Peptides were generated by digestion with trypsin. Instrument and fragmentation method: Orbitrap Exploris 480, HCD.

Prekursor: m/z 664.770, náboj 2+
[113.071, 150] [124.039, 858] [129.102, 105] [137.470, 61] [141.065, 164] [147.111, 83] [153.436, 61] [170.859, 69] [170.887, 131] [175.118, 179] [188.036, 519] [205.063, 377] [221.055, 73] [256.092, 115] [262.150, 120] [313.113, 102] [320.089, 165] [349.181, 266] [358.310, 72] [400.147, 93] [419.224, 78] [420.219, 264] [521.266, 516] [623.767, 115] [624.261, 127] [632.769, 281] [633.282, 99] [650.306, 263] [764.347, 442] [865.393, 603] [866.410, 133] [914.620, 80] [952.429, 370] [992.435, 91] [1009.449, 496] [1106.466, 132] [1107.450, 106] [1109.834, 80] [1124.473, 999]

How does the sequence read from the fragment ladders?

With m/z 664.770 and charge 2+, the precursor has a neutral mass of 1327.525 Da.

The y series is read from the C-terminus and starts from water plus a proton (19.018):
y1 175.118: +156.100 = R
y2 262.150: +87.032 = S
y3 349.181: +87.031 = S
y4 420.219: +71.038 = A
y5 521.266: +101.047 = T
y6 650.306: +129.040 = E
y7 764.347: +114.041 = N
y8 865.393: +101.046 = T
y9 952.429: +87.036 = S
y10 1009.449: +57.020 = G
y11 1124.473: +115.024 = D
Interval from the last y ion to the full peptide (MH+): 204.06 = a gap that fits G + M(+15.99) (order open)

b series, N-terminal residue first, counted from a proton (1.007):
b2 205.063: +204.056 = a gap that fits G + M(+15.99) (order open)
b3 320.089: +115.026 = D

Partial sequence: {204.056}DGSTNETASSR.

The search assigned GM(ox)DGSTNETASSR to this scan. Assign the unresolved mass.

- GM(ox): calculated 204.057, observed 204.056
The whole peptide comes to 1327.531 Da, against 1327.525 measured.

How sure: 0.99
Fragment annotation: y1 +R (175.118); y2 +S (262.150); y3 +S (349.181); y4 +A (420.219); y5 +T (521.266); y6 +E (650.306); y7 +N (764.347); y8 +T (865.393); y9 +S (952.429); y10 +G (1009.449); y11 +D (1124.473); b2 +GM(ox) (205.063); b3 +D (320.089); y6-NH3 (633.282); y10-NH3 (992.435); y11-H2O (1106.466); y11-NH3 (1107.450); b2-CH4SO (141.065); b3-CH4SO (256.092); b4-CH4SO (313.113); b5-CH4SO (400.147); prec-CH4SO++ (632.769)